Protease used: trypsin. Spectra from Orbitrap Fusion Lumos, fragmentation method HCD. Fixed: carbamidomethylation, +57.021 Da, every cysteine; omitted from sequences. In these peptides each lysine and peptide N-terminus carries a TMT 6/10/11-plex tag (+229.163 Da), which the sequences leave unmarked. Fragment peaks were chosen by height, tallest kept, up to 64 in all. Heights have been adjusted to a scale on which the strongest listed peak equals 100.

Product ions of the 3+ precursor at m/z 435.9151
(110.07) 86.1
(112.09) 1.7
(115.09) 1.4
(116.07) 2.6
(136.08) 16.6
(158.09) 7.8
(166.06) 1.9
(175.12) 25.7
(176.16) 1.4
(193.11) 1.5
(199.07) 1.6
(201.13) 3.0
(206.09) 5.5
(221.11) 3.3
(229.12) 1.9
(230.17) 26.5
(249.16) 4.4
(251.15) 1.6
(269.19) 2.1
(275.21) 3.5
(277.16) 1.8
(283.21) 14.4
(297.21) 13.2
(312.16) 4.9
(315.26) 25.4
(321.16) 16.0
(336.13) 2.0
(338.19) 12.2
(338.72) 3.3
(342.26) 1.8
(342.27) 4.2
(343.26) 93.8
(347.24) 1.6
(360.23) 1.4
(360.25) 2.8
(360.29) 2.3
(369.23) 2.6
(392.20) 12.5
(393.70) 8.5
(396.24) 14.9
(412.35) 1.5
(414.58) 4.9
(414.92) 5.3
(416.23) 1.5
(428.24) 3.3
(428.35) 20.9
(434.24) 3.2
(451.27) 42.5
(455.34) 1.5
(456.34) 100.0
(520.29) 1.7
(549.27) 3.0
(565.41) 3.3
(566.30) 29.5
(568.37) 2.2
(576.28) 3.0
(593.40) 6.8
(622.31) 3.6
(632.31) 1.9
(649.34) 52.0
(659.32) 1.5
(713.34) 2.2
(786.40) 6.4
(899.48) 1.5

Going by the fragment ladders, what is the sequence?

At charge 3+, a precursor m/z of 435.9151 gives a neutral mass of 1304.723 Da.

The y ladder begins at 19.018 (water plus a proton) and is read from the C-terminus:
y1 175.12: +156.10 = R
y2 338.19: +163.07 = Y
y3 451.27: +113.08 = L/I
y4 566.30: +115.03 = D
y5 713.34: +147.04 = M(+15.99)
Beyond the last y ion, up to the whole peptide (MH+): 592.39 = an unread stretch

b ladder (N-terminus first), start = proton (1.007):
b1 343.26: +342.25 = L/I with the terminal +229.16
b2 456.34: +113.08 = L/I
b3 593.40: +137.06 = H

The matched sequence, LIHM[+15.9949]DLYR, has a theoretical mass of 1304.711 Da. Caveat: nothing in these steps tells L from I.

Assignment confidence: 0.99
Peak identities:
  175.12 y1
  338.19 y2
  451.27 y3
  566.30 y4
  713.34 y5
  343.26 b1
  456.34 b2
  593.40 b3
  297.21 b3 2+
  428.24 b5 2+
  158.09 y1-NH3
  321.16 y2-NH3
  434.24 y3-NH3
  549.27 y4-NH3
  649.34 y5-CH4SO
  786.40 y6-CH4SO
  899.48 y7-CH4SO
  315.26 a1
  428.35 a2
  565.41 a3
  414.58 prec-CH4SO 3+
  201.13 int DL-CO
  229.12 int DL
  249.16 int LY-CO
  251.15 int IH
  277.16 int LY
  110.07 immonium H
  112.09 immonium R-NH3
  136.08 immonium Y
  230.17 whole tag
  414.92 prec-CH4SO 3+ 13C